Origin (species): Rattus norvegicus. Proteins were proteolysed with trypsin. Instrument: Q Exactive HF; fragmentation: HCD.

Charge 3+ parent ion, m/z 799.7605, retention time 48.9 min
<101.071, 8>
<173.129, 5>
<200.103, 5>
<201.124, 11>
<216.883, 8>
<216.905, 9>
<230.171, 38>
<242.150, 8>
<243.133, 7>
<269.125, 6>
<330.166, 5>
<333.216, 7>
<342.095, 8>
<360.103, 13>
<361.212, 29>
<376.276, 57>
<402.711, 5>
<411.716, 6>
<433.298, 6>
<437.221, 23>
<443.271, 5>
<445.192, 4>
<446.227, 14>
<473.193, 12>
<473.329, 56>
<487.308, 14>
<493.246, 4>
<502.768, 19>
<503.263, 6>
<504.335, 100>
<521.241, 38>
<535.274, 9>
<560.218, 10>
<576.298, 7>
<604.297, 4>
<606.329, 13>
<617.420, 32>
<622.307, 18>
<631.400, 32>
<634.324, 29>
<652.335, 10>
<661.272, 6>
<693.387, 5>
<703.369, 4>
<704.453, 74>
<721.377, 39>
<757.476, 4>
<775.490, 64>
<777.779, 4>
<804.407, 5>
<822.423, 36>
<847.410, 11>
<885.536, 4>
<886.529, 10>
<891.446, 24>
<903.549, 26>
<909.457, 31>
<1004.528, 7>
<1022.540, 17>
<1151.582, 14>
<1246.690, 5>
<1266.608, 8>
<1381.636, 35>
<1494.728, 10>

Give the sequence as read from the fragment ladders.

Neutral precursor mass: 2396.260 Da, from m/z 799.7605 at charge 3+.

Here is the y series, read from the C-terminus and starting from water plus a proton (19.018):
y1 376.276: +357.258 = K(+229.16)
y2 504.335: +128.059 = Q
y3 617.420: +113.085 = L/I
y4 704.453: +87.033 = S
y5 775.490: +71.037 = A
y6 903.549: +128.059 = Q
y ion 1246.690: +343.141 = a gap of unknown composition
Whole peptide (MH+) minus the last y ion: 1150.58 = a gap of unknown composition

Stepping through the b ions from the N-terminus, beginning from a proton (1.007):
b ion 535.274: +534.267 = a gap of unknown composition
b ion 622.307: +87.033 = S
b ion 721.377: +99.070 = V
b ion 822.423: +101.046 = T
b ion 909.457: +87.034 = S
b ion 1022.540: +113.083 = L/I
b ion 1151.582: +129.042 = E
b ion 1266.608: +115.026 = D
b ion 1381.636: +115.028 = D
b ion 1494.728: +113.092 = L/I

These steps get as far as {534.267}SVTSLEDDLQASLQK(+229.16), leaving the gaps open. L stands for leucine or isoleucine, which have the same mass.

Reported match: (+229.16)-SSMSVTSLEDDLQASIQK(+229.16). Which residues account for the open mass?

534.267 Da is (+229.16)-SSM, whose residues add up to 534.267.
The whole peptide comes to 2396.251 Da, against 2396.260 measured.

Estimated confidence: near certain
Peak annotations:
101.071 → Q immonium
173.129 → int(VT-CO)
200.103 → int(QA)
201.124 → int(VT)
230.171 → tag ion
242.150 → int(LQ)
243.133 → int(LE)
330.166 → int(SLE)
342.095 → int(EDD-H2O)
360.103 → int(EDD)
376.276 → y1
443.271 → y6-H2O^2+
445.192 → int(SLED)
487.308 → y2-NH3
504.335 → y2
535.274 → b3
604.297 → b4-H2O
617.420 → y3
622.307 → b4
703.369 → b5-H2O
704.453 → y4
721.377 → b5
757.476 → y5-H2O
775.490 → y5
804.407 → b6-H2O
822.423 → b6
885.536 → y6-H2O
886.529 → y6-NH3
891.446 → b7-H2O
903.549 → y6
909.457 → b7
1004.528 → b8-H2O
1022.540 → b8
1151.582 → b9
1246.690 → y9
1266.608 → b10
1381.636 → b11
1494.728 → b12